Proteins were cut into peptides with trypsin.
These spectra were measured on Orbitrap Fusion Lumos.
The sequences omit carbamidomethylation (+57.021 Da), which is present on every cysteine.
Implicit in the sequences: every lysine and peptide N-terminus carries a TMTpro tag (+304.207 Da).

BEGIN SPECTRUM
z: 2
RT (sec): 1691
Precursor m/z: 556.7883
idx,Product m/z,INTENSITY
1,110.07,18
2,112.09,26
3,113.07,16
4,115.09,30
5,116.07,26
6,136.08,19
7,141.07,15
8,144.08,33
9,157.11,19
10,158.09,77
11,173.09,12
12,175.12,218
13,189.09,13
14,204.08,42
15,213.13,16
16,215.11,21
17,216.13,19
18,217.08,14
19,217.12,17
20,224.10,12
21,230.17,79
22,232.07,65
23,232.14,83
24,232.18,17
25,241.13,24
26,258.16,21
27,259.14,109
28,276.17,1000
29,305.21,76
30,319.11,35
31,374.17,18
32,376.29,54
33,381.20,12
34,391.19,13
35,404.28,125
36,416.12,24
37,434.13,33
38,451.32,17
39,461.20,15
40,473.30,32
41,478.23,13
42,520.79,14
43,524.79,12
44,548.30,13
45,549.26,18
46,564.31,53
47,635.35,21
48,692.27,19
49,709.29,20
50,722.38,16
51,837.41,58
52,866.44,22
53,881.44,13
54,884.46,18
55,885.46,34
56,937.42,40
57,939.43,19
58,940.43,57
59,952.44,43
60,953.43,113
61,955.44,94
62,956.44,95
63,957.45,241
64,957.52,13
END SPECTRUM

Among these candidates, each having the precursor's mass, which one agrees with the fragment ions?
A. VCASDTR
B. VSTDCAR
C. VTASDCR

Choice A, VCASDTR.

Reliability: 0.99
Ion assignments:
112.09,immonium R-NH3
157.11,y1-H2O
158.09,y1-NH3
175.12,y1
189.09,int. DT-CO
204.08,int. CA-CO
217.08,int. DT
232.07,int. CA
258.16,y2-H2O
259.14,y2-NH3
276.17,y2
305.21,cleaved tag
319.11,int. CAS
374.17,y3-NH3
376.29,a1
391.19,y3
404.28,b1
434.13,int. CASD
461.20,y4-NH3
478.23,y4
549.26,y5
564.31,b2
635.35,b3
692.27,y6-NH3
709.29,y6
722.38,b4
837.41,b5